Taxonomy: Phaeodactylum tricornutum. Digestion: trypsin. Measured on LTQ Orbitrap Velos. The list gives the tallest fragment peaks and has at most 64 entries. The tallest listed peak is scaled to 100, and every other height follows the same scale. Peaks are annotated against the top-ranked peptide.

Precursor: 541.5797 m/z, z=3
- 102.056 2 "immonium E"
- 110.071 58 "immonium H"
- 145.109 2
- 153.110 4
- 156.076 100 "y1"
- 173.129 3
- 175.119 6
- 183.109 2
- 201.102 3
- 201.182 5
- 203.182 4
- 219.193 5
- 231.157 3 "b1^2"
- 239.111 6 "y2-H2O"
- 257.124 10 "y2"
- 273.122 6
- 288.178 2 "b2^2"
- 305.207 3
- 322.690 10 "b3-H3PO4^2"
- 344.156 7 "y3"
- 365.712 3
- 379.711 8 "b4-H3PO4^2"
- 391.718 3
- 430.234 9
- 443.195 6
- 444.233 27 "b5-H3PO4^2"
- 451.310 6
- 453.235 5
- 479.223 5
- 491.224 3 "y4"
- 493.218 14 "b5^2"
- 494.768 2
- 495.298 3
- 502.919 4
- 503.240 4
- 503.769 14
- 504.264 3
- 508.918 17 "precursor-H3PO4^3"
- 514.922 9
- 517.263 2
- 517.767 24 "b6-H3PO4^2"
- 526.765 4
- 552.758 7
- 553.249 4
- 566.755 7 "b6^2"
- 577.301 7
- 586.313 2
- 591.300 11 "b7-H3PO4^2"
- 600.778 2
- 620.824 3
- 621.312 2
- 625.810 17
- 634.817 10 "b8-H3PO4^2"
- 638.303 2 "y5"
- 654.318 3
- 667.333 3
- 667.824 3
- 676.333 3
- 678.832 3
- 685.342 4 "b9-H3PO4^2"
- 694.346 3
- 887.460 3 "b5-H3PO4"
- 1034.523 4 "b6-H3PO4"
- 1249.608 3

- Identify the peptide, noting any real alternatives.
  {"[iTRAQ8plex]-RNS[Phospho]NEFFSTH": "99%"}

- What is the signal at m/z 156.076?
  The peak at m/z 156.076 is y1: the last residue (H), charge 1+.

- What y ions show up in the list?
  y1, y2, y3, y4 and y5.

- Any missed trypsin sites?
  n = 1; after R1.